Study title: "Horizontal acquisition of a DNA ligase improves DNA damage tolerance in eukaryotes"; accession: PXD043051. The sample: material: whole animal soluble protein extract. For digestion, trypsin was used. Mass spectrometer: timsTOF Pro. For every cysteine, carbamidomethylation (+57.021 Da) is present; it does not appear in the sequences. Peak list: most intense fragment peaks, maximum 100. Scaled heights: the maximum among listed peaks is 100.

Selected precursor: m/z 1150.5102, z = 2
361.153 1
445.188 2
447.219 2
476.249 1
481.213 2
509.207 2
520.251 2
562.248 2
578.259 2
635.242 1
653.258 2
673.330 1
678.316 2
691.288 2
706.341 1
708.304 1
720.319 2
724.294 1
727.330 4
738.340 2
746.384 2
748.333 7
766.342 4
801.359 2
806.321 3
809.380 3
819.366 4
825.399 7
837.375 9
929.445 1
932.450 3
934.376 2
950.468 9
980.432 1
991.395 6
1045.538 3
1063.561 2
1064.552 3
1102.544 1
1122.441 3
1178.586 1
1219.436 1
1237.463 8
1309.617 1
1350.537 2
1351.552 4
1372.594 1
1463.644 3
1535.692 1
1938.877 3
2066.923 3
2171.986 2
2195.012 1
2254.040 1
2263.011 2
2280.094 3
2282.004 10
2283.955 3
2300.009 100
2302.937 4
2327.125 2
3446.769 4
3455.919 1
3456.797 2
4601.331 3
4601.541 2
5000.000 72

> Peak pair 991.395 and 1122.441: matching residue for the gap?
Between the peaks lies a gap of 131.046, matching methionine (M), for which the residue mass is 131.040.

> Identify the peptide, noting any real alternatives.
1. MTEFGSLALIDMGQDEDENGK | 99%

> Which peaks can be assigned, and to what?
y4 447.22
a4 481.21
b4 509.21
y5 562.25
b6-H2O 635.24
b6 653.26
y6 691.29
b7-H2O 748.33
b7 766.34
y7 806.32
b8-H2O 819.37
b8 837.38
b9-H2O 932.45
y8 934.38
b9 950.47
y9 991.40
b10-H2O 1045.54
b10 1063.56
y10 1122.44
b11 1178.59
y11-H2O 1219.44
y11 1237.46
b12 1309.62
y12 1350.54
y13 1463.64
y18 1938.88
precursor 2300.01

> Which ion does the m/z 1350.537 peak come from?
The m/z 1350.537 peak is y12, meaning the last 12 residues (IDMGQDEDENGK), charge 1+.

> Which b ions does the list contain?
b4, b6, b7, b8, b9, b10, b11 and b12.